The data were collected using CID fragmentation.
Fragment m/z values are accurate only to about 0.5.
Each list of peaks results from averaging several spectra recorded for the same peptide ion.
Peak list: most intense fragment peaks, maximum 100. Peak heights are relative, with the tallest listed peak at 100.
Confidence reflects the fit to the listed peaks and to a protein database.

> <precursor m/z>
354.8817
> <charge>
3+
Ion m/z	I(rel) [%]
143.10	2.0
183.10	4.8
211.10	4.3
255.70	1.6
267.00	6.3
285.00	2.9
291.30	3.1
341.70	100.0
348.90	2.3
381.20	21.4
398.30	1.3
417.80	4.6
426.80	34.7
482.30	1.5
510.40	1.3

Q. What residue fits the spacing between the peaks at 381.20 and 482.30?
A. The observed gap, 101.10, agrees with the residue mass of threonine (T), 101.05.

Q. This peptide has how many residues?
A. It has 10 residues.

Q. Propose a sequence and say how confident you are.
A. E[Glu->pyro-Glu]VGITALHIK
Certainty: 0.99
Could also be: -

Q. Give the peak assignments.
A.
510.40: y(4)
291.30: y(5)²⁺ +A
341.70: y(6)²⁺ +T
426.80: y(8)²⁺ +GI
285.00: y(8)³⁺
211.10: b(2) +E[Glu->pyro-Glu]V
381.20: b(4) +GI
482.30: b(5) +T
417.80: y(8)-H2O²⁺
183.10: a(2)
348.90: p-H2O³⁺

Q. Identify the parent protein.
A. Small ribosomal subunit protein uS11A (rps1401, P0CT56), residues 75 to 84; number of other genes with the same peptide: 1.

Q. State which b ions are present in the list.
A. b2, b4 and b5.

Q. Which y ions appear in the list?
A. y4, y5, y6 and y8.